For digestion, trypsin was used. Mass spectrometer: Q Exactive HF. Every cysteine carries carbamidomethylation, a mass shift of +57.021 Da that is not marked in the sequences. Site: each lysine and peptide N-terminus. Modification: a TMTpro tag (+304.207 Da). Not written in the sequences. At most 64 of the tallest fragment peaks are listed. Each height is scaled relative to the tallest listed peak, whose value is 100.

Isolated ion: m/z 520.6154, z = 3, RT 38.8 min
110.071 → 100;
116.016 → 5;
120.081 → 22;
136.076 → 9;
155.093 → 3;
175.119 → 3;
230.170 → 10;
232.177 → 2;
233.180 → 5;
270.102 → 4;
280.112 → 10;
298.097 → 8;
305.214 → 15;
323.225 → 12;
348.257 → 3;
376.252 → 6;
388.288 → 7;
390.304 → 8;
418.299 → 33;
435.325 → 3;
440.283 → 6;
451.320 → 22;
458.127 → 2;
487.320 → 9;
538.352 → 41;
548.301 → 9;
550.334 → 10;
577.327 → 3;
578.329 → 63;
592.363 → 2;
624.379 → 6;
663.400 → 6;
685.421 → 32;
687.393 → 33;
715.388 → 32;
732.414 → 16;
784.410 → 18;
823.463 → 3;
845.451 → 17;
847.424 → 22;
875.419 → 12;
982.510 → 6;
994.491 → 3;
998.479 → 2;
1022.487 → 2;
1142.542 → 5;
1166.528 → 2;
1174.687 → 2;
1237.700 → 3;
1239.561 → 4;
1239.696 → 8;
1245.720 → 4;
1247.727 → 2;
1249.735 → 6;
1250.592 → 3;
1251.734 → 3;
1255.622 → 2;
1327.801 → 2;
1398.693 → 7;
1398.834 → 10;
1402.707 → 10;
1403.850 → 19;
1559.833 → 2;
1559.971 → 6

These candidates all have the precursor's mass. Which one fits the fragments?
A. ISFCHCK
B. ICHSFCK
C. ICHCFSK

C - ICHCFSK.

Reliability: 99%
Fragment matches: 451.320 [y1], 538.352 [y2], 685.421 [y3], 845.451 [y4], 982.510 [y5], 1142.542 [y6], 418.299 [b1], 578.329 [b2], 715.388 [b3], 875.419 [b4], 1022.487 [b5], 390.304 [a1], 550.334 [a2], 687.393 [a3], 847.424 [a4], 994.491 [a5], 1559.833 [precursor], 270.102 [internal-CH-CO], 298.097 [internal-CH], 458.127 [internal-CHC], 110.071 [H immonium], 120.081 [F immonium], 305.214 [whole tag]